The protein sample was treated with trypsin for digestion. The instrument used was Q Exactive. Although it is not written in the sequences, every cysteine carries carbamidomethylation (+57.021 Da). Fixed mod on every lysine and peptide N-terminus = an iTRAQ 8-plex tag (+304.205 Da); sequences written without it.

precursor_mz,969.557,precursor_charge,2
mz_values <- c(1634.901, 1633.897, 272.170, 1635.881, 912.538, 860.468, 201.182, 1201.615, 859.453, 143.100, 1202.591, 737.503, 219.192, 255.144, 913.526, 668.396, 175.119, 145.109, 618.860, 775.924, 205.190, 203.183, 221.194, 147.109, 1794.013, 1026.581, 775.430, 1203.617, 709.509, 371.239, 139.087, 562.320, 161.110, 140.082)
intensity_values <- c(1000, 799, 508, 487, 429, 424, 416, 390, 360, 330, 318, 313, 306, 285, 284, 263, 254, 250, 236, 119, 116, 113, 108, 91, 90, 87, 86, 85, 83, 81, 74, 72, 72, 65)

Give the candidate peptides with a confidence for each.
KCEPIVMTVPR 99%

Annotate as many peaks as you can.
175.119 → y1
255.144 → y2-NH3
272.170 → y2
371.239 → y3
618.860 → b5^2
668.396 → b6^2
709.509 → a1
737.503 → b1
775.430 → b8-H2O^2
775.924 → b8-NH3^2
912.538 → y8
1026.581 → b3
1201.615 → y10

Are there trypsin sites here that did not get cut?
Cleavage did not occur after K1; the total is 1.

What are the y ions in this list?
y1, y2, y3, y8 and y10.

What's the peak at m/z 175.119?
Ion y1 is the peak at m/z 175.119: the last residue (R), charge 1+.

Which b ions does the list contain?
b1, b3, b5 and b6.